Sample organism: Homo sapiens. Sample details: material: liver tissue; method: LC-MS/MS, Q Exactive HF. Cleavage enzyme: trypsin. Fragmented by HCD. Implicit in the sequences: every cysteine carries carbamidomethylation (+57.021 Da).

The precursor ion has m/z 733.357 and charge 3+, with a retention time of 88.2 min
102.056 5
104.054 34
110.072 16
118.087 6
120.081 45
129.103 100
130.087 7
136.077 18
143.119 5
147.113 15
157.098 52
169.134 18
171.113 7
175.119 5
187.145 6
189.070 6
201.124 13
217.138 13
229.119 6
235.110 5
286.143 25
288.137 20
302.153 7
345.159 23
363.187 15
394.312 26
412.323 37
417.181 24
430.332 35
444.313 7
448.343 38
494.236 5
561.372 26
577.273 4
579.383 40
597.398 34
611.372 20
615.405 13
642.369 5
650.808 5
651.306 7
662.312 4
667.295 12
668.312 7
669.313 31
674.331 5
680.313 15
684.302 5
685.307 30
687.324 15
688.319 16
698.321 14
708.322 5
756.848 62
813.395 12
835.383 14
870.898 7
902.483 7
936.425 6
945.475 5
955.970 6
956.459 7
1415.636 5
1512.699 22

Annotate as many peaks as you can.
104.054 imm M; 110.072 imm H; 120.081 imm F; 129.103 a1; 130.087 y1-NH3; 143.119 GL-CO internal; 147.113 y1; 157.098 b1; 171.113 GL internal; 189.070 MG internal; 201.124 LD-CO internal; 229.119 LD internal; 286.143 GLD internal; 288.137 b2; 302.153 MGL internal; 345.159 b3; 363.187 y3; 417.181 MGLD internal; 494.236 y4; 577.273 PDGGHL internal; 650.808 y12(2+); 651.306 y12(2+) M+1; 680.313 y6-H2O; 698.321 y6; 708.322 y13(2+); 756.848 y14(2+); 813.395 y15(2+); 835.383 y7; 870.898 y16(2+); 936.425 y8; 955.970 y18(2+); 1415.636 y13; 1512.699 y14

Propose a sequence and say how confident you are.
(carb)-IMGLDLPDGGHLTHGFMTDK
Probability: 90%

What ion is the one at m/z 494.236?
m/z 494.236 is identified as y4, representing the last 4 residues (MTDK), charge 1+.

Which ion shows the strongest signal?
The peak at m/z 129.103 comes from a1, that is, the first residue (I), charge 1+, minus CO.

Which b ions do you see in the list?
b1, b2 and b3.